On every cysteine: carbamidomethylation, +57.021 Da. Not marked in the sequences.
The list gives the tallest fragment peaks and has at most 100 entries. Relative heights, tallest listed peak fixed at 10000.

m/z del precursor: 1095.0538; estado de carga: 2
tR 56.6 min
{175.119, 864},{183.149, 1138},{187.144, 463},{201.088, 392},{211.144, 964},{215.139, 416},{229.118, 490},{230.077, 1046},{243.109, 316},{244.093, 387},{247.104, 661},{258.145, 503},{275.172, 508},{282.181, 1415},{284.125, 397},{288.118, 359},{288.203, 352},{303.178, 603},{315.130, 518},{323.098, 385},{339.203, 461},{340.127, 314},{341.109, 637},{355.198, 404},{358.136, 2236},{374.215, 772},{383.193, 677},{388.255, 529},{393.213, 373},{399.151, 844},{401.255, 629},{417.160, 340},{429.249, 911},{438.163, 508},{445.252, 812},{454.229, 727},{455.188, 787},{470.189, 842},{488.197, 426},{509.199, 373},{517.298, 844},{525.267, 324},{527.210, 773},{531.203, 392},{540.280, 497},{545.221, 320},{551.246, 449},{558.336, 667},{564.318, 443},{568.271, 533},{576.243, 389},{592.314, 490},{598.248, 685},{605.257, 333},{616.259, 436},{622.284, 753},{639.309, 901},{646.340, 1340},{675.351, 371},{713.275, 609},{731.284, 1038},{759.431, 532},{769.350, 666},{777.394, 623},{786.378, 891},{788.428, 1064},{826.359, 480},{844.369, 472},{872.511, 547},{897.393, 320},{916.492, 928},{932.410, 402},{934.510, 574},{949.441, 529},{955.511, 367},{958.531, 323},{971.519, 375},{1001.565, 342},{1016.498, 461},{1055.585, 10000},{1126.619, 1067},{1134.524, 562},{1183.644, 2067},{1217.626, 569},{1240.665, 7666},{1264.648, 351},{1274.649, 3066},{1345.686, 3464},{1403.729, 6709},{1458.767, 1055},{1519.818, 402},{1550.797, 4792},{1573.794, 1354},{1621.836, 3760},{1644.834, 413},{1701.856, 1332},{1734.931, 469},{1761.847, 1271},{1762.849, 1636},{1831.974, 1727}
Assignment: DNQPIAFYGGAPGITELAAQR, confident, 98%
Theoretical neutral mass: 2188.0913 Da; Share of listed intensity explained: 62%; Bonds covered: 17 of 20; Source protein: UDP-N-acetyl-D-mannosaminuronic acid transferase (rffM, P74183); Neutral mass: 2188.093 Da
What each peak is: 175.119: y1 | 183.149: int. PI-CO | 187.144: int. IT-CO | 211.144: int. PI | 215.139: int. IT | 230.077: b2 | 243.109: int. NQ | 282.181: int. PIA | 303.178: y2 | 339.203: int. QPI | 340.127: b3-H2O | 341.109: b3-NH3 | 358.136: b3 | 374.215: y3 | 429.249: int. PIAF | 438.163: b4-NH3 | 445.252: y4 | 455.188: b4 | 540.280: a5 | 551.246: b5-NH3 | 558.336: y5 | 568.271: b5 | 592.314: int. PIAFY | 622.284: b6-NH3 | 639.309: b6 | 769.350: b7-NH3 | 786.378: b7 | 788.428: y7 | 916.492: y18²⁺ | 932.410: b8-NH3 | 949.441: b8 | 958.531: y9 | 971.519: y19-H2O²⁺ | 1055.585: y10 | 1126.619: y11 | 1134.524: b11 | 1183.644: y12 | 1240.665: y13 | 1403.729: y14 | 1550.797: y15 | 1621.836: y16 | 1734.931: y17 | 1831.974: y18
Probable second peptide in the scan: EATDAGADIAGSEELIEEIQK (2+, m/z 1095.03): 201.088: b2 | 275.172: y2 | 388.255: y3 | 417.160: b4 | 488.197: b5 | 517.298: y4 | 545.221: b6 | 616.259: b7 | 646.340: y5 | 731.284: b8 | 844.369: b9 | 872.511: y7 | 1217.626: y10 | 1274.649: y11 | 1345.686: y12 | 1458.767: y13 | 1573.794: y14 | 1644.834: y15 | 1701.856: y16

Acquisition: Origin (species): Synechocystis sp. PCC 6803 substr. GT-I. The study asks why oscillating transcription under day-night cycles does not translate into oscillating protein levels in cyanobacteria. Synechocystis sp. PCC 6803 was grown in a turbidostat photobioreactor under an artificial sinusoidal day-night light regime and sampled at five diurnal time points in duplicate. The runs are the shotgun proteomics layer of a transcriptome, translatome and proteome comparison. Digestion was done with trypsin. MS/MS on Q Exactive HF, fragmentation by HCD.